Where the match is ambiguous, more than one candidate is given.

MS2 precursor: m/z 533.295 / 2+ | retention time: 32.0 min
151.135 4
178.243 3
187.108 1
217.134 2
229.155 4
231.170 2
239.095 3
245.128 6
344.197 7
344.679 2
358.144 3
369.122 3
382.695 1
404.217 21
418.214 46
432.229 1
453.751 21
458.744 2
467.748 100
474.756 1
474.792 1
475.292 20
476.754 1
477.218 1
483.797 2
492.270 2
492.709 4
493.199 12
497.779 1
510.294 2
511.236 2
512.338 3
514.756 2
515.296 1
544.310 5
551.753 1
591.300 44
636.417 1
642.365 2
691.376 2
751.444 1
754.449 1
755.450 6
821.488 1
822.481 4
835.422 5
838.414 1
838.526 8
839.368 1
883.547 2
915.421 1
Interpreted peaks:
ion	m/z
y2+	231.170
y4+	475.292
y8++	497.779
b5+	591.300
b6++	344.679
b7+	835.422
b7++	418.214
b8++	467.748
b8-H2O++	458.744
internal-PF-CO	217.134
internal-PF	245.128
internal-PFV	344.197
Best match: APREHPFVL - secure
PTMs: none | Formula: C50H76N14O12 | Calculated mass: 1064.5767 Da | Intensity explained: 63% | Bond coverage: 5 of 8 | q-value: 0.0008 | From protein: General transcription factor IIF subunit 2 (GTF2F2, P13984) | Location: 77-85 | Taxon: Homo sapiens | Measured neutral mass: 1064.575 Da

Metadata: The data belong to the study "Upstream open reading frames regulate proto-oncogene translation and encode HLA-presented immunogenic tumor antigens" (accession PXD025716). organism=Homo sapiens. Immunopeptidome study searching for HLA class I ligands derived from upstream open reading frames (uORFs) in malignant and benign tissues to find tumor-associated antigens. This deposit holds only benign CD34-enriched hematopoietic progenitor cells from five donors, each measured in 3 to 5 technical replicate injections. Sample conditions: material: CD34-enriched hematopoietic progenitor cells from mobilized blood; clinical group: benign (no hematological malignancy); extract: HLA class I peptides (W6/32 immunoaffinity); method: nano-LC-MS/MS, Orbitrap Fusion Lumos, CID, positive. Proteolytic digestion was not part of the sample preparation. Peptides were fragmented with CID.